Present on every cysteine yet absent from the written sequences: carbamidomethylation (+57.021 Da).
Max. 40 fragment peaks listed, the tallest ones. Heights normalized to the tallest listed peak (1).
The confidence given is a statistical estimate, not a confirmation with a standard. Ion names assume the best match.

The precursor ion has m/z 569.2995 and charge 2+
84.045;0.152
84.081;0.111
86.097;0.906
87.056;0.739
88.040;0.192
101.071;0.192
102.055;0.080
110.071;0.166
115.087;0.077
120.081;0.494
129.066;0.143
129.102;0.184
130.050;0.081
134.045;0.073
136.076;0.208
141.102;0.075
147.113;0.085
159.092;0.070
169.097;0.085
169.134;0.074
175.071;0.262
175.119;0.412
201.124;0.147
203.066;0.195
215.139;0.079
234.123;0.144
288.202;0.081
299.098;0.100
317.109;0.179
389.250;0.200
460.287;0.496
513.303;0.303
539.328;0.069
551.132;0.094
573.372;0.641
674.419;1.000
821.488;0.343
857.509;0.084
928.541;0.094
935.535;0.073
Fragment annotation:
175.119 → y_1 +R
288.202 → y_2 +I
389.250 → y_3 +T
460.287 → y_4 +A
573.372 → y_5 +L
674.419 → y_6 +T
821.488 → y_7 +F
935.535 → y_8 +N
203.066 → b_2 +DS
317.109 → b_3 +N
299.098 → b_3-H2O
88.040 → a_1
175.071 → a_2
215.139 → internal TL
86.097 → imm L/I
87.056 → imm N
120.081 → imm F
First choice: DSNFTLATIR - very strong, 99%
Modifications: none | Elemental formula: C49H80N14O17 | Bonds covered: 8 of 9 | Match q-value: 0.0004 | Measured neutral mass: 1136.584 Da | Order taken from the database: D1-S2

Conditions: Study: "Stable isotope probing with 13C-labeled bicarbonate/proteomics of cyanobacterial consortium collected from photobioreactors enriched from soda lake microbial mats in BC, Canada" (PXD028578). Species sampled: Phormidium sp. OSCR. Recorded for this sample: material: cell pellet; treatment: 13C-bicarbonate (2% 13C); setting: stirred photobioreactor, 16:8 h light:dark. Protein digestion was performed with trypsin. Fragmentation was carried out by HCD, with Q Exactive as the instrument.